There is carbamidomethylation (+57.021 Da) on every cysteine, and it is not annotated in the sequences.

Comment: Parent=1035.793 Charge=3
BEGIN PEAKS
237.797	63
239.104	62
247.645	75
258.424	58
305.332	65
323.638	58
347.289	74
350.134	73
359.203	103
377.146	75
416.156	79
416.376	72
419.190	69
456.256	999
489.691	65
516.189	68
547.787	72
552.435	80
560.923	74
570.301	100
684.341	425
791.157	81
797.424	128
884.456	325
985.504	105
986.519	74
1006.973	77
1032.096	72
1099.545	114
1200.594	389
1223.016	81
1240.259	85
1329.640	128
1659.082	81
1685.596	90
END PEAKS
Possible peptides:
1) GSYSYGTSYGAPYGTTYETNTSINNPPSR (probable)
Explained intensity: 64% | Backbone bonds with an ion: 10 of 28 | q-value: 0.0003 | Source protein: Oleosin (LOC100301903, I1JUP4) | Protein positions: 10-38 | Organism: Glycine max | Observed mass: 3104.357 Da | Stretches of unproven order: G1-Y17, P27-R29
What each peak is: 359.20 [y3] | 377.15 [b4-H2O] | 419.19 [PYGT internal] | 456.26 [y4] | 570.30 [y5] | 684.34 [y6] | 797.42 [y7] | 884.46 [y8] | 985.50 [y9] | 1099.55 [y10] | 1200.59 [y11] | 1329.64 [y12]

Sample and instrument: Taxonomy: Glycine max. Sample conditions: material: seed (soy ingredient); extract: Tris-HCl urea DTT PVPP buffer, tryptic digest. The digestion used trypsin. Instrument and fragmentation method: Q Exactive, HCD.